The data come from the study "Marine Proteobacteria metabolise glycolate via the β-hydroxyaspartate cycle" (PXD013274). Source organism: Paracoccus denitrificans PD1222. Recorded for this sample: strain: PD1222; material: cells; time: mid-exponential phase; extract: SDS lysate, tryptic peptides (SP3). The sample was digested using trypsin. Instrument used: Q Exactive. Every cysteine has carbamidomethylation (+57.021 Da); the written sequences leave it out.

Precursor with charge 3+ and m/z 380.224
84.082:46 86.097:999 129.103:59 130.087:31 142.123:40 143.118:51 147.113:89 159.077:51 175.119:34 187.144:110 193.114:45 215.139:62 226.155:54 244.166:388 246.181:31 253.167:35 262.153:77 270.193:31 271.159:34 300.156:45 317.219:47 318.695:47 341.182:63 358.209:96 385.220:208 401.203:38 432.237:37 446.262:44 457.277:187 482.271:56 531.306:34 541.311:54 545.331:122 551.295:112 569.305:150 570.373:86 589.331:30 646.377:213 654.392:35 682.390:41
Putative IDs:
- LRDPSLVNPK [secure]
Modified residues: none
Formula: C50H87N15O15
Theoretical neutral mass: 1137.6506 Da
Intensity explained: 69%
Bonds covered: 8 of 9
Source protein: Aspartate--tRNA(Asp/Asn) ligase (aspS, A1B431)
Protein positions: 79-88
Protein's organism: Paracoccus denitrificans
Neutral mass: 1137.650 Da
Peak identities:
84.082 46 imm K-NH3
86.097 999 imm L/I
129.103 59 y1-H2O
130.087 31 y1-NH3
142.123 40 unknown
143.118 51 unknown
147.113 89 y1
159.077 51 unknown
175.119 34 unknown
187.144 110 unknown
193.114 45 b3++
215.139 62 unknown
226.155 54 y2-H2O
244.166 388 y2
246.181 31 unknown
253.167 35 b2-NH3
262.153 77 unknown
270.193 31 b2
271.159 34 unknown
300.156 45 unknown
317.219 47 unknown
318.695 47 unknown
341.182 63 y3-NH3
358.209 96 y3
385.220 208 b3
401.203 38 unknown
432.237 37 unknown
446.262 44 unknown
457.277 187 y4
482.271 56 b4
531.306 34 unknown
541.311 54 a5
545.331 122 unknown
551.295 112 b5-H2O
569.305 150 b5
570.373 86 unknown
589.331 30 unknown
646.377 213 unknown
654.392 35 a6
682.390 41 b6